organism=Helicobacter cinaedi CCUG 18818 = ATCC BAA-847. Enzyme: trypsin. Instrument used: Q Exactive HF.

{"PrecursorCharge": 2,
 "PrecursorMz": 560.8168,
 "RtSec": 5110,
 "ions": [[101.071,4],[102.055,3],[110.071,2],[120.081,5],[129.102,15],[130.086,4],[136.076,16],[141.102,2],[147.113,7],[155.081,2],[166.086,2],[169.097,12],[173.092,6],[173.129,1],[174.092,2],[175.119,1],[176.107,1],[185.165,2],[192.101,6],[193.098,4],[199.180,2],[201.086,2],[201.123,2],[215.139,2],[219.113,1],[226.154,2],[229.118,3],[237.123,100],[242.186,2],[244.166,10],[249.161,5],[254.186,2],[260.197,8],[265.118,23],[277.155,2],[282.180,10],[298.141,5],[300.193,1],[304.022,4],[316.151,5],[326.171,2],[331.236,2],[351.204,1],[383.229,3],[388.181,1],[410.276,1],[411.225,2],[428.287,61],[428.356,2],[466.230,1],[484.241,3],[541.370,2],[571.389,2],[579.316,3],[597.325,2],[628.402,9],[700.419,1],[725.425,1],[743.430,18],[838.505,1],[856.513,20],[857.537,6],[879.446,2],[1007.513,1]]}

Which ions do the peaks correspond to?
{"y1": 147.113, "y2": 260.197, "y3": 331.236, "y4": 428.287, "y5": 541.370, "y6": 628.402, "y7": 743.430, "y8": 856.513, "b2": 265.118, "y1-H2O": 129.102, "y1-NH3": 130.086, "y2-H2O": 242.186, "y4-H2O": 410.276, "y7-H2O": 725.425, "y8-H2O": 838.505, "a2": 237.123, "internal-PA-CO": 141.102, "internal-PA": 169.097, "internal-SI-CO": 173.129, "internal-SI": 201.123, "internal-ID": 229.118, "internal-YI-CO": 249.161, "internal-YI": 277.155, "internal-IPA": 282.180, "internal-IDS-H2O": 298.141, "internal-IDS": 316.151, "immonium Y": 136.076}

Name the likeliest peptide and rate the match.
TYIDSIPAIK 99%

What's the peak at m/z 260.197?
Peak m/z 260.197 -> y2: the last 2 residues (IK), charge 1+.